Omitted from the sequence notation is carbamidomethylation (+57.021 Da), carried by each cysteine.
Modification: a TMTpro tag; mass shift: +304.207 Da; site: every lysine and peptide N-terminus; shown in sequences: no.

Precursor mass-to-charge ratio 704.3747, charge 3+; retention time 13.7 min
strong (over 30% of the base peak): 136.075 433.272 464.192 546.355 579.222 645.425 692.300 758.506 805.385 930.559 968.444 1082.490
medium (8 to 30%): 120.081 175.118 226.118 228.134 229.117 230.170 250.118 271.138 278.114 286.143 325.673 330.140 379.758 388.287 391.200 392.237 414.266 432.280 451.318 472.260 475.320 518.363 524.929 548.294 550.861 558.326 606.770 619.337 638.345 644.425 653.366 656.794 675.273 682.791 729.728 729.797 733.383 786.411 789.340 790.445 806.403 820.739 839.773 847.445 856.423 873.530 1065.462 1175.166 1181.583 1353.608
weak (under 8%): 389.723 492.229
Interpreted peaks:
175.118 y(1) +R
464.192 y(3) +CE
579.222 y(4) +D
692.300 y(5) +I
805.385 y(6) +L
968.444 y(7) +Y
1082.490 y(8) +N
1353.608 y(11) +DGV
433.272 b(1) +Q
546.355 b(2) +L
645.425 b(3) +V
758.506 b(4) +I
873.530 b(5) +D
930.559 b(6) +G
675.273 y(5)-NH3
1065.462 y(8)-NH3
518.363 a(2)
229.117 internal ID
250.118 internal NY-CO
271.138 internal GVN
278.114 internal NY
391.200 internal NYL
136.075 imm Y
Possible sequences:
  QLVIDGVNYLIDCER, high, 99%
PTMs: only the fixed ones | Mass error: -1.4 ppm | Bonds covered: 13 of 14 | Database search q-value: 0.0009 | Protein: Creatine kinase U-type, mitochondrial (CKMT1A, P12532) | Protein positions: 384-398 | Cleavage: one end was not made by the enzyme

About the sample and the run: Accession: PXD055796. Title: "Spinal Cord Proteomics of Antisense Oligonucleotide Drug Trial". Sample organism: Homo sapiens. Conditions of this sample: run type: fraction series; material: spinal cord tissue; extract: high-pH reversed-phase peptide fraction; fraction: 86. Digestion of the proteins employed trypsin. Recorded with HCD fragmentation (instrument: Orbitrap Astral).